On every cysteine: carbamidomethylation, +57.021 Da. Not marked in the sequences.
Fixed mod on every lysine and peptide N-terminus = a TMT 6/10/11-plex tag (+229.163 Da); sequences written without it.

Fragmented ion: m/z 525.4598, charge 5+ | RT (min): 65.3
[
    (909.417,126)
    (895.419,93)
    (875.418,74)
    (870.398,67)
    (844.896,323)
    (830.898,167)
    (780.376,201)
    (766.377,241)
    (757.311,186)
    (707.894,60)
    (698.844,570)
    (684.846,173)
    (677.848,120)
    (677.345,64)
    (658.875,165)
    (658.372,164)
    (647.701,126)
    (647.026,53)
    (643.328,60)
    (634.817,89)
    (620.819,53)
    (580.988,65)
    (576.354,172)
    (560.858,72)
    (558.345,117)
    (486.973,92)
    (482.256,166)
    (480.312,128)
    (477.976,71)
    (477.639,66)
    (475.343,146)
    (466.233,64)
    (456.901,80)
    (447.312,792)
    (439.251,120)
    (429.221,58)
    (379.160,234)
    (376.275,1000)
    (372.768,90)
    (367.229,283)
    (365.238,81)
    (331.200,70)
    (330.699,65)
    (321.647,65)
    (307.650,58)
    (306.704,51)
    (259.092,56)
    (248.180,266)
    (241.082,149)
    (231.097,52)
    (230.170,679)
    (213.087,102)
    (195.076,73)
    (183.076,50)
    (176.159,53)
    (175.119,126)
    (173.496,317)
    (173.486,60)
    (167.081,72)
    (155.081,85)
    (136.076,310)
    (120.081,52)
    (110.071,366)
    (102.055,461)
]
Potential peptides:
- HDCDLLREQYEEETEAK (confidence 99%)
Elemental formula: C105[13C]8H177N27[15N]2O40S; Theoretical neutral mass: 2622.2637 Da; Explained intensity: 62%; Precursor neutral mass: 2622.263 Da; Stretches of unproven order: L6-E8, E13-T14
Assignments:
[
    (909.417,126) [b12++]
    (895.419,93) [unknown]
    (875.418,74) [unknown]
    (870.398,67) [b5+]
    (844.896,323) [b11++]
    (830.898,167) [unknown]
    (780.376,201) [b10++]
    (766.377,241) [unknown]
    (757.311,186) [b4+]
    (707.894,60) [unknown]
    (698.844,570) [b9++]
    (684.846,173) [unknown]
    (677.848,120) [unknown]
    (677.345,64) [unknown]
    (658.875,165) [unknown]
    (658.372,164) [unknown]
    (647.701,126) [unknown]
    (647.026,53) [unknown]
    (643.328,60) [unknown]
    (634.817,89) [b8++]
    (620.819,53) [unknown]
    (580.988,65) [unknown]
    (576.354,172) [y3+]
    (560.858,72) [unknown]
    (558.345,117) [y3-H2O+]
    (486.973,92) [unknown]
    (482.256,166) [b2+]
    (480.312,128) [unknown]
    (477.976,71) [unknown]
    (477.639,66) [unknown]
    (475.343,146) [unknown]
    (466.233,64) [b9+++]
    (456.901,80) [unknown]
    (447.312,792) [y2+]
    (439.251,120) [unknown]
    (429.221,58) [unknown]
    (379.160,234) [b4++]
    (376.275,1000) [y1+]
    (372.768,90) [unknown]
    (367.229,283) [b1+]
    (365.238,81) [unknown]
    (331.200,70) [unknown]
    (330.699,65) [unknown]
    (321.647,65) [b3++]
    (307.650,58) [unknown]
    (306.704,51) [unknown]
    (259.092,56) [internal EE]
    (248.180,266) [unknown]
    (241.082,149) [internal EE-H2O]
    (231.097,52) [internal ET]
    (230.170,679) [intact tag]
    (213.087,102) [internal ET-H2O]
    (195.076,73) [unknown]
    (183.076,50) [unknown]
    (176.159,53) [unknown]
    (175.119,126) [unknown]
    (173.496,317) [unknown]
    (173.486,60) [unknown]
    (167.081,72) [unknown]
    (155.081,85) [unknown]
    (136.076,310) [imm(Y)]
    (120.081,52) [unknown]
    (110.071,366) [imm(H)]
    (102.055,461) [imm(E)]
]

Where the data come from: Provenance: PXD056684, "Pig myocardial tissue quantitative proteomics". The analysed material came from Sus scrofa domesticus. Recorded for this sample: strain: Large White; material: myocardial tissue. Protein digestion was performed with trypsin. Acquired on Orbitrap Fusion with HCD.